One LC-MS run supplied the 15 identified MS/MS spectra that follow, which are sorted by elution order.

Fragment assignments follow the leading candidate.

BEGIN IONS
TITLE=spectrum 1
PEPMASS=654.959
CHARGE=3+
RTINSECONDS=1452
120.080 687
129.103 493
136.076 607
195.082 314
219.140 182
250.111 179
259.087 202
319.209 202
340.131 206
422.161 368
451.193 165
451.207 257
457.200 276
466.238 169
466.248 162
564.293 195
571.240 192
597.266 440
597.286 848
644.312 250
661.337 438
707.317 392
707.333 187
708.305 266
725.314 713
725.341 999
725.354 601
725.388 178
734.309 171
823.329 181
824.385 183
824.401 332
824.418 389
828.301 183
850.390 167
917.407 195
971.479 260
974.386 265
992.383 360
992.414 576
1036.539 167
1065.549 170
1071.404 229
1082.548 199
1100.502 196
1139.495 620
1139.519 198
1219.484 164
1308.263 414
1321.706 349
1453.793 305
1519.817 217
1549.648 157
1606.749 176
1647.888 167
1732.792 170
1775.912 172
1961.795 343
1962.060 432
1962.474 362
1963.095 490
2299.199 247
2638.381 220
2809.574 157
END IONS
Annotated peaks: 120.080 is imm(F); 129.103 is y1-H2O; 136.076 is imm(Y); 319.209 is y3; 340.131 is b4-H2O; 422.161 is internal-YEE; 457.200 is b5; 466.238 is y4; 571.240 is b6; 597.266 is y5; 661.337 is y6-CH4SO; 707.317 is y6-H2O; 708.305 is y6-NH3; 725.341 is y6; 734.309 is b7; 824.401 is y7; 971.479 is y8; 974.386 is b9-H2O; 992.383 is b9; 1100.502 is y9; 1139.495 is b10
Interpretation: GDGQVNYEEFVQMM(ox)TAK
ID confidence: 95%
Other possibilities: none close
Modifications: oxidation on M14 | Matched intensity: 40% | Bond coverage: 10 of 16 | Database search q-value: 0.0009 | Residues the ladder does not order: G1-V5, T15-K17

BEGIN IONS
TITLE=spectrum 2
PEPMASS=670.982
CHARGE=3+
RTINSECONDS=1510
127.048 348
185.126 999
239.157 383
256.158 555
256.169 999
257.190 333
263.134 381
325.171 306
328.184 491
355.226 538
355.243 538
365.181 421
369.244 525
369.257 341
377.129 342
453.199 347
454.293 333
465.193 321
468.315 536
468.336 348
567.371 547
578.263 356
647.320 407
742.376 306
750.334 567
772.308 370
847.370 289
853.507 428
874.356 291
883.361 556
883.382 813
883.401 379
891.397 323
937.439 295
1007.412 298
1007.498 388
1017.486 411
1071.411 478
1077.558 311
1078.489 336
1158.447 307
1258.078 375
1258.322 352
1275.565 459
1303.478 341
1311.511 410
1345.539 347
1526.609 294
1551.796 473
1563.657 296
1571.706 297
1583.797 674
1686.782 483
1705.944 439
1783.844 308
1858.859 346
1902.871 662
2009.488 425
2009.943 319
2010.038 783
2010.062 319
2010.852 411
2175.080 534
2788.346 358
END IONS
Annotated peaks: 185.126 is b2; 256.169 is b3; 355.226 is internal-AALV; 369.244 is b4; 377.129 is y4; 468.315 is b5; 567.371 is b6; 772.308 is y16++; 883.361 is y9; 1071.411 is y11; 1158.447 is y12; 1311.511 is y14-H2O; 1526.609 is y16-NH3
Interpretation: IAALVVDNGSGMCKAGFAGDD
ID confidence: 90%
Other possibilities: none close
Modifications: none | Matched intensity: 25% | Bond coverage: 9 of 20 | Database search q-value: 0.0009 | Residues the ladder does not order: I1-A2, D7-G9, G11-M12, C13-F17, A18-D21

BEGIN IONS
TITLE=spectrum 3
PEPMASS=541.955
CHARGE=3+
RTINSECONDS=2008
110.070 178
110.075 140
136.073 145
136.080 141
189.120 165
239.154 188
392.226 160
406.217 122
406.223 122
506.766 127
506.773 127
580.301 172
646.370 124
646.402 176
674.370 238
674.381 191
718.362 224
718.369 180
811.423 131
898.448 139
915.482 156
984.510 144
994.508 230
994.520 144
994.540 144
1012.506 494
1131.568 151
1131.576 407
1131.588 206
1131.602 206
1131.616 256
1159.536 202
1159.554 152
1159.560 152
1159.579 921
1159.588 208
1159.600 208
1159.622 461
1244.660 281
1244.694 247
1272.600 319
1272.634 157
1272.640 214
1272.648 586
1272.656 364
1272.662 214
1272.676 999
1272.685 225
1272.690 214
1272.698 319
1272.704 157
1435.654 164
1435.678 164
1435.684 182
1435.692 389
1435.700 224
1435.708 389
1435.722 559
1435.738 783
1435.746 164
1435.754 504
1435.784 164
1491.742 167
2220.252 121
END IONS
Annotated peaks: 110.070 is imm(H); 136.073 is imm(Y); 189.120 is y2; 406.223 is b6++; 506.766 is b8++; 580.301 is b9++; 674.381 is b5; 718.369 is b11++; 811.423 is b6; 898.448 is b7; 984.510 is a8; 994.508 is b8-H2O; 1012.506 is b8; 1131.588 is a9; 1159.579 is b9; 1244.660 is a10; 1272.662 is b10; 1435.722 is b11
Interpretation: ARLWFHSNFLYIG
ID confidence: 99%
Other possibilities: none close
Modifications: none | Matched intensity: 28% | Bond coverage: 7 of 12 | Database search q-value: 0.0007 | Residues the ladder does not order: A1-F5, I12-G13

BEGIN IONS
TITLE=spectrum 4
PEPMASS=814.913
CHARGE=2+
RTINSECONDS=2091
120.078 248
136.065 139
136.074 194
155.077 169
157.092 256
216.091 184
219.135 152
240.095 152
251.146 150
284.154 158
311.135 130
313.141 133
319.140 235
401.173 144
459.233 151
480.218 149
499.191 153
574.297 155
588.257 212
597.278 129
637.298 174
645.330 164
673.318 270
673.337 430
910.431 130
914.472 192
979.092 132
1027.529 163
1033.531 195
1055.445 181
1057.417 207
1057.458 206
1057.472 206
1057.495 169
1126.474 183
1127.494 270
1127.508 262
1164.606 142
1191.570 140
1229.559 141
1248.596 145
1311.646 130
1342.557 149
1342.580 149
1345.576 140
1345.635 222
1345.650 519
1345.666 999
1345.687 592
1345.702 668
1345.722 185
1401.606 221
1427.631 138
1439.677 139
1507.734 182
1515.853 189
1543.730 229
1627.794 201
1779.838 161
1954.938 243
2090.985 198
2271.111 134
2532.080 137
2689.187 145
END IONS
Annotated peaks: 136.074 is imm(Y); 157.092 is a2; 284.154 is b3; 319.140 is y2; 574.297 is y5; 645.330 is y6; 673.337 is y14++; 1033.531 is y10; 1191.570 is y12; 1248.596 is y13; 1345.650 is y14
Interpretation: SPVPGSACTALAAALHY
ID confidence: 90%
Other possibilities: none close
Modifications: none | Matched intensity: 19% | Bond coverage: 7 of 16 | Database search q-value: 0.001 | Residues the ladder does not order: S1-V3, S6-A7, C8-L11, A13-L15, H16-Y17

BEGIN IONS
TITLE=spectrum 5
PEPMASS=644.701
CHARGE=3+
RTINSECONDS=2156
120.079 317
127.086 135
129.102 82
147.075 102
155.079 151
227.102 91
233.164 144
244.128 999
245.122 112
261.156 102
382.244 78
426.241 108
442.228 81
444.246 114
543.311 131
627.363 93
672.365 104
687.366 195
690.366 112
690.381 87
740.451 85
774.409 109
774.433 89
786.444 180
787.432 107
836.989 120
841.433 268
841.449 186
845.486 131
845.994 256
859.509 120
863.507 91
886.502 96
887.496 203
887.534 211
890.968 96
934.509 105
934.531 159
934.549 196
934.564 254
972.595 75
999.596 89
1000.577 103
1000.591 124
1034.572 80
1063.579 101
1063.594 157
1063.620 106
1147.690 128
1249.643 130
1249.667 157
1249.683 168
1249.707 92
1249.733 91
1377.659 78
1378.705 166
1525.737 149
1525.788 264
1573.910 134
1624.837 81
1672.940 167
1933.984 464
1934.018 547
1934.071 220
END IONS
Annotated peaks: 120.079 is imm(F); 147.075 is y1; 227.102 is y2-NH3; 244.128 is y2; 426.241 is y4-H2O; 442.228 is internal-PSEK; 444.246 is y4; 672.365 is b12-NH3++; 687.366 is y6; 786.444 is y7; 886.502 is b8; 999.596 is b9
Interpretation: LPSEKAIFLFVDKTVPQ
ID confidence: 90%
Other possibilities: none close
Modifications: none | Matched intensity: 24% | Bond coverage: 7 of 16 | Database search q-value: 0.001 | Residues the ladder does not order: L1-F8, D12-K13, T14-V15

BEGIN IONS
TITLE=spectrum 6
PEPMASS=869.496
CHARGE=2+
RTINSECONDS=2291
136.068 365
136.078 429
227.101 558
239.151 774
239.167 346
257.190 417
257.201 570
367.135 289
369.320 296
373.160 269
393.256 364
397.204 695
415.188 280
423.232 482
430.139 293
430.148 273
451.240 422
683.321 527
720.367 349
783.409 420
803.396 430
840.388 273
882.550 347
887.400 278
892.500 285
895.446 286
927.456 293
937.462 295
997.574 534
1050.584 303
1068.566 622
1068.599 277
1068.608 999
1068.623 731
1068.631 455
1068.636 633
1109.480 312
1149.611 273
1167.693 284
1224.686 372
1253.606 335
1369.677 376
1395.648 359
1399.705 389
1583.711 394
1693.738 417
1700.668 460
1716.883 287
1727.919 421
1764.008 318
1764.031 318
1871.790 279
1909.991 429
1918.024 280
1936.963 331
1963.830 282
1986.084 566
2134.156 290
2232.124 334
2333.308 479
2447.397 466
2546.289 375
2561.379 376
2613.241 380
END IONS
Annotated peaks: 882.550 is y8; 997.574 is y9; 1050.584 is b10-H2O; 1068.599 is b10; 1068.608 is y10; 1167.693 is y11; 1224.686 is b11
Interpretation: LTLENVADLVRPSPLT
ID confidence: 90%
Other possibilities: none close
Modifications: none | Matched intensity: 12% | Bond coverage: 6 of 15 | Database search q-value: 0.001 | Residues the ladder does not order: L1-N5, L9-V10, P12-T16

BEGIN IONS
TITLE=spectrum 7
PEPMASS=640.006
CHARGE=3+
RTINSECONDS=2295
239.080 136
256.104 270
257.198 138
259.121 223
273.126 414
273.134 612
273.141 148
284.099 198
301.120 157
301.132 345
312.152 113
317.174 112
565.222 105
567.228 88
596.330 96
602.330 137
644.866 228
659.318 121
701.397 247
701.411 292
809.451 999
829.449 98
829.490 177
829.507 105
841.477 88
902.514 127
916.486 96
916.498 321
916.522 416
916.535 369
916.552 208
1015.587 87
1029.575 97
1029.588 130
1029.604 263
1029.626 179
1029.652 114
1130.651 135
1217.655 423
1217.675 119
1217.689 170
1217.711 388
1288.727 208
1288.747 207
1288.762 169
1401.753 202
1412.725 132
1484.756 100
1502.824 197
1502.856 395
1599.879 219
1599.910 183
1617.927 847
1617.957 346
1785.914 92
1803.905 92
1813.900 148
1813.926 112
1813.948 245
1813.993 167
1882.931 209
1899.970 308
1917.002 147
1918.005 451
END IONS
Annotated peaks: 273.134 is a2; 284.099 is b2-NH3; 301.132 is b2; 317.174 is y3; 602.330 is y5; 644.866 is y12++; 701.397 is y6; 701.411 is y13++; 809.451 is y15++; 829.490 is y7; 916.522 is y8; 1029.604 is y9; 1130.651 is y10; 1217.689 is y11; 1288.727 is y12; 1502.856 is y14; 1599.879 is y15-H2O; 1617.927 is y15; 1785.914 is y16-H2O; 1918.005 is precursor
Interpretation: NWDTLASTLSKVREQLG
ID confidence: 99%
Other possibilities: none close
Modifications: none | Matched intensity: 45% | Bond coverage: 12 of 16 | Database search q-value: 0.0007 | Residues the ladder does not order: N1-W2, R13-E14, Q15-G17

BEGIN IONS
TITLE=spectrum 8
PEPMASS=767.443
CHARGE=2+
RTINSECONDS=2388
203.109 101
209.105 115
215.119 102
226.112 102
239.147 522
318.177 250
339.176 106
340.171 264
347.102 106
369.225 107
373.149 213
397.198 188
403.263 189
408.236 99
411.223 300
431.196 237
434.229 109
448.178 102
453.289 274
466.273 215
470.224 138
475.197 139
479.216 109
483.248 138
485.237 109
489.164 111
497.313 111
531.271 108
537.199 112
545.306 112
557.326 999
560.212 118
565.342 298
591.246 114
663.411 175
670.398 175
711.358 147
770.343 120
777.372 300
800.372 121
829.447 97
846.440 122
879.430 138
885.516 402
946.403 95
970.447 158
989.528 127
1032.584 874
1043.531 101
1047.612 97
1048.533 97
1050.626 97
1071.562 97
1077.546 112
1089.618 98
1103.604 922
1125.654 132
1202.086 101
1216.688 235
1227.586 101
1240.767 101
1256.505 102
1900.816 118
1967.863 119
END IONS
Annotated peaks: 318.177 is b3; 411.223 is internal-PELA; 557.326 is y5; 670.398 is y6; 846.440 is b8-H2O; 885.516 is y8; 1032.584 is y9; 1103.604 is y10; 1216.688 is y11
Interpretation: IGFIAFSQIPELAK
ID confidence: 90%
Other possibilities: none close
Modifications: none | Matched intensity: 35% | Bond coverage: 6 of 13 | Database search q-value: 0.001 | Residues the ladder does not order: I1-F3, S7-Q8, P10-K14

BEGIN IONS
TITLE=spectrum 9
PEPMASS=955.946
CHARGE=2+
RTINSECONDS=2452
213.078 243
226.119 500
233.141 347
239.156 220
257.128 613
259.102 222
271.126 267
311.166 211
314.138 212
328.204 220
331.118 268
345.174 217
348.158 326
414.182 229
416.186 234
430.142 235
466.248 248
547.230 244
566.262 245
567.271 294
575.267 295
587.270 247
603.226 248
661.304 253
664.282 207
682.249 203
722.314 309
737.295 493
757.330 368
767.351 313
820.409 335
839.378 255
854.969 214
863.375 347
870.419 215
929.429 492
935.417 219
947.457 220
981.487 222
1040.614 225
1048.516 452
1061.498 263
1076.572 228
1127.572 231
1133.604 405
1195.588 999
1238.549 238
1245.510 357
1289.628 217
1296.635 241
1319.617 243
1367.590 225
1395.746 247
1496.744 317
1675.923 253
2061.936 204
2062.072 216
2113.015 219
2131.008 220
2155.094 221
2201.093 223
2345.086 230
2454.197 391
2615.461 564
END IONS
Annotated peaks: 603.226 is b6; 722.314 is y6; 863.375 is b8; 935.417 is y8; 947.457 is precursor-NH3++; 1048.516 is y9; 1195.588 is y10; 1496.744 is y13
Interpretation: SDPDTSLFINVCRDIDT
ID confidence: 90%
Other possibilities: none close
Modifications: none | Matched intensity: 17% | Bond coverage: 6 of 16 | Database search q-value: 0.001 | Residues the ladder does not order: S1-D4, T5-S6, N10-V11, C12-T17

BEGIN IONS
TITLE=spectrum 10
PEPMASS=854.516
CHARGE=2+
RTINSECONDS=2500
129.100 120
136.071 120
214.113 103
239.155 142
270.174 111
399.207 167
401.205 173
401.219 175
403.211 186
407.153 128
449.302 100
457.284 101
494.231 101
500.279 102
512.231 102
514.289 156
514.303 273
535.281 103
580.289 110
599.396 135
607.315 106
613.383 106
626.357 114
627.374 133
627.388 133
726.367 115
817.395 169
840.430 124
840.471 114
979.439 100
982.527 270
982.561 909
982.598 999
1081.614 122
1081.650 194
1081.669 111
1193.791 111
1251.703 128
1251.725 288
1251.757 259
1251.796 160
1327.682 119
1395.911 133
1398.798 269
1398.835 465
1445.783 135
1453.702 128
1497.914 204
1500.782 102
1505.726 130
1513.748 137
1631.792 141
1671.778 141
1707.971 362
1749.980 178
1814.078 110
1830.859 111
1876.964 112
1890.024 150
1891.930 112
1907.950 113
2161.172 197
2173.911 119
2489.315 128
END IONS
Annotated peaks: 401.219 is internal-PVFG; 457.284 is b4; 514.303 is b5; 599.396 is a6; 626.357 is y12++; 627.388 is b6; 982.561 is y9; 1081.650 is y10; 1251.757 is y12; 1398.798 is y13; 1497.914 is y14
Interpretation: IPVFGIVPAIIQTPSR
ID confidence: 90%
Other possibilities: none close
Modifications: none | Matched intensity: 25% | Bond coverage: 6 of 15 | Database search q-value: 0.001 | Residues the ladder does not order: I1-P2, P8-R16

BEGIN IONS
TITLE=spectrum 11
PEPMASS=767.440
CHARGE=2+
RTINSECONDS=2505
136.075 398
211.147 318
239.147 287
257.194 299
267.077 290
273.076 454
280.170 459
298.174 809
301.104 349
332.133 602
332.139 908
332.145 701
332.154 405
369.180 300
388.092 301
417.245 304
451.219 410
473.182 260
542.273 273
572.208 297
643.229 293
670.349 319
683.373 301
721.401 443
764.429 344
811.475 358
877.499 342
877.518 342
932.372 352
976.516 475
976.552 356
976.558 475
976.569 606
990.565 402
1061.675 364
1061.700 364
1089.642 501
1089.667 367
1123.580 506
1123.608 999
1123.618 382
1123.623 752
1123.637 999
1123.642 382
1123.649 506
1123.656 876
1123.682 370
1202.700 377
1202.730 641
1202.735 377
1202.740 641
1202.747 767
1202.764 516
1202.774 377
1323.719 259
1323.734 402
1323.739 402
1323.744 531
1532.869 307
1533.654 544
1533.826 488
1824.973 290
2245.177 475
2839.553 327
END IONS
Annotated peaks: 136.075 is imm(Y); 211.147 is b2; 280.170 is b3-H2O; 298.174 is b3; 332.145 is y3; 683.373 is y6-NH3; 721.401 is b6; 976.552 is y8; 990.565 is b8; 1123.618 is y9; 1202.730 is b10; 1323.734 is y11
Interpretation: LPSIFYLRIVPSE
ID confidence: 99%
Other possibilities: none close
Modifications: none | Matched intensity: 19% | Bond coverage: 7 of 12 | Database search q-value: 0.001 | Residues the ladder does not order: L1-P2, L7-R8, I9-V10, P11-E13

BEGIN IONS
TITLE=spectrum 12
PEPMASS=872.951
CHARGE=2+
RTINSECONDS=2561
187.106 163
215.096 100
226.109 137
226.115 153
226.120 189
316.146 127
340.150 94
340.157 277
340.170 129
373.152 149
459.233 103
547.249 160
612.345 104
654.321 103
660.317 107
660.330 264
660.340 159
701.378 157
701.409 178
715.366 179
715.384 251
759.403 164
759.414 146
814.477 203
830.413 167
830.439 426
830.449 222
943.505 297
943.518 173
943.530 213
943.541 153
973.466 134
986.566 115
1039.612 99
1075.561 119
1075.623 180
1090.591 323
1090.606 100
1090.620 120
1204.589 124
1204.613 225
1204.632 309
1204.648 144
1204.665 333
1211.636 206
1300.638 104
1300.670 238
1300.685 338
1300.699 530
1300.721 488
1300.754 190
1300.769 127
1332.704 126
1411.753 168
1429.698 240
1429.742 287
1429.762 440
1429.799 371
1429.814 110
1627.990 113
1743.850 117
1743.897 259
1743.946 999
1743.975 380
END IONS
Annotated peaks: 187.106 is a2; 316.146 is b3; 340.157 is internal-PQN; 547.249 is y5; 660.330 is y6; 715.384 is y13++; 759.403 is y7; 830.439 is y8; 943.518 is y9; 1090.591 is y10; 1204.632 is y11; 1332.704 is y12; 1411.753 is b13; 1429.742 is y13
Interpretation: DVTPQNFLAVLRGDAE
ID confidence: 99%
Other possibilities: none close
Modifications: none | Matched intensity: 24% | Bond coverage: 10 of 15 | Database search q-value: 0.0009 | Residues the ladder does not order: D1-T3, R12-G13, D14-E16

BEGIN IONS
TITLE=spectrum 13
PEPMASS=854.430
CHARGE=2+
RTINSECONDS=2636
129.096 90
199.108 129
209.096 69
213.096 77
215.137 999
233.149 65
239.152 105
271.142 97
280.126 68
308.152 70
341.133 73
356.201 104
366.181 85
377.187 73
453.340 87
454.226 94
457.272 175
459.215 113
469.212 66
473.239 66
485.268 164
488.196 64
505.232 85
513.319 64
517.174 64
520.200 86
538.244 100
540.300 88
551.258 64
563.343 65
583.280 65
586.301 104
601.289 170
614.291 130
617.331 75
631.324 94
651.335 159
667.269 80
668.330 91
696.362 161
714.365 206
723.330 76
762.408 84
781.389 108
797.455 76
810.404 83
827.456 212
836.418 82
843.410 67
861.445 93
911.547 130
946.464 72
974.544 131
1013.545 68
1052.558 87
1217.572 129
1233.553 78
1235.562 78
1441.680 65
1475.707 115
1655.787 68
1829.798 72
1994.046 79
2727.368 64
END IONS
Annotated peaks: 215.137 is y2; 473.239 is y4-H2O; 485.268 is b4; 488.196 is internal-EETQ; 520.200 is internal-QDFE; 586.301 is b5; 696.362 is b6-H2O; 714.365 is b6; 810.404 is b7-NH3; 827.456 is b7; 974.544 is b8; 1217.572 is b10; 1475.707 is b12-H2O
Interpretation: IIEETQLFQDFEPV
ID confidence: 99%
Other possibilities: none close
Modifications: none | Matched intensity: 36% | Bond coverage: 7 of 13 | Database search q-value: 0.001 | Residues the ladder does not order: I1-E4, Q9-D10, F11-E12, P13-V14

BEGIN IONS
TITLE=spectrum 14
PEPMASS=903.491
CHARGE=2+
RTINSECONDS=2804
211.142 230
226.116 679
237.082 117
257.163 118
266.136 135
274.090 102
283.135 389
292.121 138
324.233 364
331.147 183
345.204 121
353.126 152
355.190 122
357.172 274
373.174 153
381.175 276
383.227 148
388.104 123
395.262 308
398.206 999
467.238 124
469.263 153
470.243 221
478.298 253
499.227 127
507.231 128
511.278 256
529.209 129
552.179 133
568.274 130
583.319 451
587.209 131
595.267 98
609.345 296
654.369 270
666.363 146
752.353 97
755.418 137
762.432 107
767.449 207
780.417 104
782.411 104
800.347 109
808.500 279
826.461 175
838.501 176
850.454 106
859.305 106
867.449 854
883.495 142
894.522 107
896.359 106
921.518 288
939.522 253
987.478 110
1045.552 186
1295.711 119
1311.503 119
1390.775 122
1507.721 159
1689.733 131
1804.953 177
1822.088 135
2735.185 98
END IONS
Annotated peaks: 324.233 is internal-PLL; 331.147 is internal-MQA; 381.175 is y4-NH3; 383.227 is b4; 398.206 is y4; 470.243 is internal-PMGAL; 478.298 is b5-H2O; 511.278 is y5; 609.345 is b6-H2O; 654.369 is internal-PLLMQA; 755.418 is b7; 826.461 is b8; 867.449 is y9; 894.522 is precursor-H2O++; 921.518 is b9-H2O; 939.522 is b9; 1295.711 is b13; 1390.775 is b14-H2O
Interpretation: ATPLLMQALPMGALPQGP
ID confidence: 90%
Other possibilities: none close
Modifications: none | Matched intensity: 41% | Bond coverage: 6 of 17 | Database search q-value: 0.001 | Residues the ladder does not order: A1-L4, L5-Q7, P10-A13, P15-P18

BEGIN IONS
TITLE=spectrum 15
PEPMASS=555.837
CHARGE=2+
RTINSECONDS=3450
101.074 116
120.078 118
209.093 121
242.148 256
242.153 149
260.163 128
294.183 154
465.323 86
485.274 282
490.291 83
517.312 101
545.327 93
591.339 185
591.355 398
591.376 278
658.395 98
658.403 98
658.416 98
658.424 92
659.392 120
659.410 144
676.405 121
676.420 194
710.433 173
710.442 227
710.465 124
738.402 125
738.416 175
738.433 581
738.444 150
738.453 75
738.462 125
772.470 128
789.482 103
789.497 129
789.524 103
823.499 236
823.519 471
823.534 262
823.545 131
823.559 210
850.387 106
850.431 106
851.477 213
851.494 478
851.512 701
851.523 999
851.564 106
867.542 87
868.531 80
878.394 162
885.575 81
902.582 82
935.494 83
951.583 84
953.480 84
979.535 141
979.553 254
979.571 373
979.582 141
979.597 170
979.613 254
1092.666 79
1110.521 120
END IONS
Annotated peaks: 101.074 is imm(Q); 120.078 is imm(F); 209.093 is b2; 242.148 is y2-H2O; 260.163 is y2; 294.183 is a3; 490.291 is b8++; 545.327 is internal-RFLQ; 591.355 is b5; 659.392 is y5-NH3; 676.420 is y5; 710.433 is a6; 738.433 is b6; 772.470 is y6-NH3; 789.497 is y6; 823.519 is a7; 851.512 is b7; 885.575 is y7-NH3; 902.582 is y7; 951.583 is a8; 979.571 is b8
Interpretation: (pyro)-QPILRFLQL
ID confidence: 99%
Other possibilities: none close
Modifications: cyclisation to pyroglutamate on the N-terminus | Matched intensity: 38% | Bond coverage: 7 of 8 | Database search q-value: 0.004 | Residues the ladder does not order: Q1-P2

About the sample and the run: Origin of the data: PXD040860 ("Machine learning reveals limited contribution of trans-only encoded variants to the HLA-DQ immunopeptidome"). The specimen is from Homo sapiens. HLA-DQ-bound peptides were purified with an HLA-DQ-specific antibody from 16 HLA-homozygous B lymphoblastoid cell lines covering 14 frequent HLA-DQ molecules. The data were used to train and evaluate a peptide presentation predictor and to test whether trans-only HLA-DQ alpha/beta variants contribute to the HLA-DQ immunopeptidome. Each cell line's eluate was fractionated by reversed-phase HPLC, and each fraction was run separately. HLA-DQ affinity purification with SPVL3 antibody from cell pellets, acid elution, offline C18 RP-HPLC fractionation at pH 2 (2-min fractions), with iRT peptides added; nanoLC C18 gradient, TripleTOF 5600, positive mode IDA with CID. Sample conditions: run type: fraction series; strain: IHW09013; material: HLA-homozygous B lymphoblastoid cells; medium: RPMI with 15% fetal bovine serum and sodium pyruvate; extract: HLA-DQ-bound peptides (SPVL3 antibody affinity eluate); fraction: RP-HPLC fraction 26. Measurement was carried out with no protease digestion. MS used: TripleTOF 5600.